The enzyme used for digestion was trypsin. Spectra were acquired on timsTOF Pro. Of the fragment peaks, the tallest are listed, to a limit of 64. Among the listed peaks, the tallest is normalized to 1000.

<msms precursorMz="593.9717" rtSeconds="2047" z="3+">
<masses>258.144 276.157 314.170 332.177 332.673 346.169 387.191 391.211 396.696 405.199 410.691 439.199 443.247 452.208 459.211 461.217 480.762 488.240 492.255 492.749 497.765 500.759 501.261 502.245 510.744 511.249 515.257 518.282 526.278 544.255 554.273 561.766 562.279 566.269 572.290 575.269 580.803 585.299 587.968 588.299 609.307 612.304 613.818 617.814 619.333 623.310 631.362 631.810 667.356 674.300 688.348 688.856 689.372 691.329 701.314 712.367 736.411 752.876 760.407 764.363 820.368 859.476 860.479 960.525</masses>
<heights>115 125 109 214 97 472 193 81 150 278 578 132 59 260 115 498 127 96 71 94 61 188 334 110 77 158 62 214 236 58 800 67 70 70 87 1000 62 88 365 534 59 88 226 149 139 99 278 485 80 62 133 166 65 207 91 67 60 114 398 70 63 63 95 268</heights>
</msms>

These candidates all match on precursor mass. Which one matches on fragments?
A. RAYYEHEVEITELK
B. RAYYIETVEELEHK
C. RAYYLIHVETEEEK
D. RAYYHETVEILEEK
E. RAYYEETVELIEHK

Option D, RAYYHETVEILEEK. Matched b and y ions: 7 for A, 5 for B, 8 for C, 21 for D and 3 for E.

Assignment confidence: very high, 99%
Fragment annotation:
575.269: b9^2
554.273: b4
410.691: b6^2
588.299: prec-NH3^3
461.217: b7^2
631.810: b10^2
346.169: b5^2
760.407: y6
587.968: prec-H2O^3
501.261: y4-NH3
405.199: y3
631.362: y5
960.525: y8
452.208: b7-H2O^2
526.278: a4
613.818: y10^2
518.282: y4
691.329: b5
387.191: y3-H2O
688.856: b11^2+i
688.348: b11^2
480.762: y8^2
276.157: y2
258.144: y2-H2O
459.211: internal ETVE
752.876: b12^2
391.211: b3
510.744: b8^2
566.269: b9-H2O^2
820.368: b6
859.476: y7
674.300: b5-NH3
443.247: internal TVEI